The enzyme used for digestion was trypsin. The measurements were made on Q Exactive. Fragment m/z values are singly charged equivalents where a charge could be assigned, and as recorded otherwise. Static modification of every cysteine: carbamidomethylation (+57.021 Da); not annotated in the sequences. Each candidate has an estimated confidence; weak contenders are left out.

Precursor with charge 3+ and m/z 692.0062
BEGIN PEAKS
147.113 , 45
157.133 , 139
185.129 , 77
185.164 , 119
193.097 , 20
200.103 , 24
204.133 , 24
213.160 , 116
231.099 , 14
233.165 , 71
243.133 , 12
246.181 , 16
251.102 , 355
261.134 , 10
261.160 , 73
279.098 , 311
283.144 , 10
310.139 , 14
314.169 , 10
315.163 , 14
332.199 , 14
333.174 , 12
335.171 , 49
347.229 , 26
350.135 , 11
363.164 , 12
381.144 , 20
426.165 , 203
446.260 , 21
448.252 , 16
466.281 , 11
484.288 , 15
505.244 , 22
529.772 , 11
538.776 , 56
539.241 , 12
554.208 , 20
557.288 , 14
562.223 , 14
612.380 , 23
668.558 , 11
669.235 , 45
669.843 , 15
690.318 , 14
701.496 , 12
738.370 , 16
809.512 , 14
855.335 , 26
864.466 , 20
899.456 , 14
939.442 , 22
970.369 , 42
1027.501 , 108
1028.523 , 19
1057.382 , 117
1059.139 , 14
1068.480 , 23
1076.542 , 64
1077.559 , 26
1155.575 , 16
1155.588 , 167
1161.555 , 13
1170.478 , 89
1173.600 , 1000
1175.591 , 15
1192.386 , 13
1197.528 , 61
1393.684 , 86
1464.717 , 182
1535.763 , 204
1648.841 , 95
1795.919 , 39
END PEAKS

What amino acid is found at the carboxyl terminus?
It is lysine (K).

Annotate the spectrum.
m/z 147.11: y1 +K
m/z 246.18: y2 +V
m/z 347.23: y3 +T
m/z 484.29: y4 +H
m/z 612.38: y5 +K
m/z 864.47: y7 +HD
m/z 1076.54: y9 +PD
m/z 538.78: y9^2
m/z 1173.60: y10 +P
m/z 1393.68: y12 +GY
m/z 1464.72: y13 +A
m/z 1535.76: y14 +A
m/z 1648.84: y15 +L
m/z 1795.92: y16 +F
m/z 279.10: b2 +DY
m/z 426.17: b3 +F
m/z 466.28: y4-18
m/z 529.77: y9-18^2
m/z 1155.59: y10-18
m/z 251.10: a2
m/z 157.13: internal-LA-28
m/z 185.13: internal-LA
m/z 200.10: internal-AAG
m/z 233.17: internal-FL-28
m/z 261.16: internal-FL
m/z 310.14: internal-PPD
m/z 332.20: internal-FLA
m/z 363.16: internal-AAGY
m/z 562.22: internal-PPDHD
m/z 690.32: internal-PPDHDK

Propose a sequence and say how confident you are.
1. DYFLAAGYPPDHDKHTVK [very high]

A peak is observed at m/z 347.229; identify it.
Ion y3 is the peak at m/z 347.229: the last 3 residues (TVK), charge 1+.